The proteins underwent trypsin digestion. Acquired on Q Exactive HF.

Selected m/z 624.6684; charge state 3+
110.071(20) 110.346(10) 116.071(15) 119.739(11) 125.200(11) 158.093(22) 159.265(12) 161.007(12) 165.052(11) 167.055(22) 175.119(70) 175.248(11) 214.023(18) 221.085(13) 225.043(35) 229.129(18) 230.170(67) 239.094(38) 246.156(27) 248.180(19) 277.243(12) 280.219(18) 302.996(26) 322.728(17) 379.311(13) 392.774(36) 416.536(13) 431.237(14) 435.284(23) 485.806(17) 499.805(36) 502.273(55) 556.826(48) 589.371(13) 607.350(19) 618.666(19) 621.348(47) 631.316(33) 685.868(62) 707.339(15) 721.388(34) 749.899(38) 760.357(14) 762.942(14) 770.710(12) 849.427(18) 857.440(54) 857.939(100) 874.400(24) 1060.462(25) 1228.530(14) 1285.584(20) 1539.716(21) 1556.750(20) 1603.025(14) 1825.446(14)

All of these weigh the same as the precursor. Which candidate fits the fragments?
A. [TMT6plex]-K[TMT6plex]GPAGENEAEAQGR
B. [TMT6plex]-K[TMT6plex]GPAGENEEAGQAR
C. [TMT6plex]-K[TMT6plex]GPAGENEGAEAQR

[TMT6plex]-K[TMT6plex]GPAGENEEAGQAR, listed as B. The counts of b and y ions that match are 13 for A, 17 for B and 12 for C.

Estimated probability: 0.99
Explained peaks: 158.093 = y1-17, 175.119 = y1, 229.129 = y2-17, 230.170 = intact tag, 246.156 = y2, 322.728 = b2^2+, 431.237 = y4, 435.284 = b5^2+, 499.805 = b6^2+, 502.273 = y5, 556.826 = b7^2+, 618.666 = precursor-18^3+, 621.348 = b8^2+, 631.316 = y6, 685.868 = b9^2+, 721.388 = b10^2+, 749.899 = b11^2+, 760.357 = y7, 874.400 = y8, 1060.462 = y10, 1285.584 = y13